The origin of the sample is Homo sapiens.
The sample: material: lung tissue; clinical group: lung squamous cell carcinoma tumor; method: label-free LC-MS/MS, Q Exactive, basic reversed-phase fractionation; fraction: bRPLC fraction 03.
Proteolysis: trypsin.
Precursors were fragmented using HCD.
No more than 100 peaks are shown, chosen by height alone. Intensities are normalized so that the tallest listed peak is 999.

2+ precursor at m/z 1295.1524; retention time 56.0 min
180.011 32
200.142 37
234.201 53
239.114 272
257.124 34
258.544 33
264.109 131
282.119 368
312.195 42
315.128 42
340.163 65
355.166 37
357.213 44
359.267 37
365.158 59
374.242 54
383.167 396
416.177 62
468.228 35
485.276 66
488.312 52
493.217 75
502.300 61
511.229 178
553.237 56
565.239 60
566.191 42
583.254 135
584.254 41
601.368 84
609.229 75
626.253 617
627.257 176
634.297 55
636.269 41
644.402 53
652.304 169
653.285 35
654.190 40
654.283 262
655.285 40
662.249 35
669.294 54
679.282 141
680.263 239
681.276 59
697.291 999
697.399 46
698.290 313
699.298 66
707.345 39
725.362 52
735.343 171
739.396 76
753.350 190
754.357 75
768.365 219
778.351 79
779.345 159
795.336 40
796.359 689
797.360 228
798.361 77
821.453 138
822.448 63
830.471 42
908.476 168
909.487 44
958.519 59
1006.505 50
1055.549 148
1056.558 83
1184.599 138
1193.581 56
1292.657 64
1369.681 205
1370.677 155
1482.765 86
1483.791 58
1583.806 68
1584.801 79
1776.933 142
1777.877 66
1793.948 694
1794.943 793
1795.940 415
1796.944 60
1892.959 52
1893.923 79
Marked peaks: 374.242: y3 | 502.300: y4 | 601.368: y5 | 821.453: y7 | 908.476: y8 | 1055.549: y9 | 1184.599: y10 | 1369.681: y12 | 1482.765: y13 | 1583.806: y14 | 1793.948: y16 | 282.119: b2 | 383.167: b3 | 511.229: b4 | 626.253: b5 | 697.291: b6 | 796.359: b7 | 1006.505: b9 | 357.213: y3-NH3 | 485.276: y4-NH3 | 1776.933: y16-NH3 | 264.109: b2-H2O | 365.158: b3-H2O | 493.217: b4-H2O | 609.229: b5-NH3 | 679.282: b6-H2O | 680.263: b6-NH3 | 778.351: b7-H2O | 779.345: b7-NH3 | 669.294: a6 | 768.365: a7 | 239.114: internal HT | 257.124: internal QQ | 315.128: internal QDA | 416.177: internal TQDA | 627.257: b5 M+1 | 698.290: b6 M+1 | 699.298: b6 M+2 | 797.360: b7 M+1 | 798.361: b7 M+2 | 909.487: y8 M+1 | 1056.558: y9 M+1 | 1370.677: y12 M+1 | 1584.801: y14 M+1 | 1794.943: y16 M+1 | 1795.940: y16 M+2 | 1796.944: y16 M+3
ID: [Carbamyl]-THTQDAVPLTLGQEFSGYVQQVK (0.99)
Mods: carbamylation on the N-terminus
Precursor mass error: +1.2 ppm
Backbone bonds with an ion: 16 of 22
Protein: Fumarate hydratase, mitochondrial (FH, P07954)
Location: 234-256
Taxon: Homo sapiens